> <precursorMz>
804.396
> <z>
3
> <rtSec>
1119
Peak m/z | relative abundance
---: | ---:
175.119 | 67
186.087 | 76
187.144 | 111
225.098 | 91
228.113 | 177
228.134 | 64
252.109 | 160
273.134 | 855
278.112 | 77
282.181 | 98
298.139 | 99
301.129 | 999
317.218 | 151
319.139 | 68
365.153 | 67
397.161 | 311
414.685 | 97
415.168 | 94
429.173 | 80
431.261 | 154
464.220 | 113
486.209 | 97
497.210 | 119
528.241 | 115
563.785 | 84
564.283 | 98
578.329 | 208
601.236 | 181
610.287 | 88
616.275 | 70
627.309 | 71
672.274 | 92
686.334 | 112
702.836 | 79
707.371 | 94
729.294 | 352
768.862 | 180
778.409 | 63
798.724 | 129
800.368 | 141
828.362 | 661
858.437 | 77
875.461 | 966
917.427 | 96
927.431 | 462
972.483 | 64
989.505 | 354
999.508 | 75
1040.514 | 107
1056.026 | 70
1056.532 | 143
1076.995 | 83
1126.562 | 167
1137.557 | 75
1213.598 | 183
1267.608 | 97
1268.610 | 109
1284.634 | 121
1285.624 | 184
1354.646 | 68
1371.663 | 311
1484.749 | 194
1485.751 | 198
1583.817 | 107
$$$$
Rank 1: HYNADAGVVISASHNPAEFNGIK
Assignment confidence: 99%
Modifications: none; Formula: C106H159N31O34; Cleavages seen: 20 of 22; Protein's organism: Thermoclostridium stercorarium; Stretches of unproven order: G21-K23
Peak identities:
301.129: b2
875.461: y8
273.134: a2
828.362: b8
927.431: b9
989.505: y9
729.294: b7
397.161: b3-18
1371.663: y13
578.329: y5
1485.751: y14 M+1
1484.749: y14
1285.624: b13
1213.598: y11
601.236: b5
768.862: b15^2
1126.562: y10
252.109: int HN
431.261: y4
317.218: y3
1056.532: y21^2 M+1
800.368: a8
798.724: parent-17^3
1284.634: y12
464.220: b9^2
686.334: y13^2
1268.610: b13-18 M+1
1583.817: y15
1040.514: b10
298.139: int PAE
564.283: b11^2
1267.608: b13-18
414.685: b8^2
486.209: b4
917.427: b18^2
415.168: b3
707.371: y6
672.274: b6
225.098: int SH
563.785: y10^2
702.836: b14-18^2
278.112: int YN
858.437: y8-17
186.087: int NA
1137.557: y22^2
1056.026: y21^2
616.275: int PAEFNG
1354.646: y13-17
319.139: int FNG
365.153: b7^2
228.134: int AGV
972.483: y9-17
778.409: y7

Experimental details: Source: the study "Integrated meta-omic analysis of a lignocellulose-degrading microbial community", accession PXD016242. Sample details: organism: SEM1b microbial consortium (Ruminiclostridium thermocellum, Coprothermobacter proteolyticus, Methanothermobacter thermautotrophicus and others); material: cells from culture; medium: spruce cellulose medium; time: 13 h. The proteins were cleaved with trypsin. MS/MS on Q Exactive, fragmentation by HCD.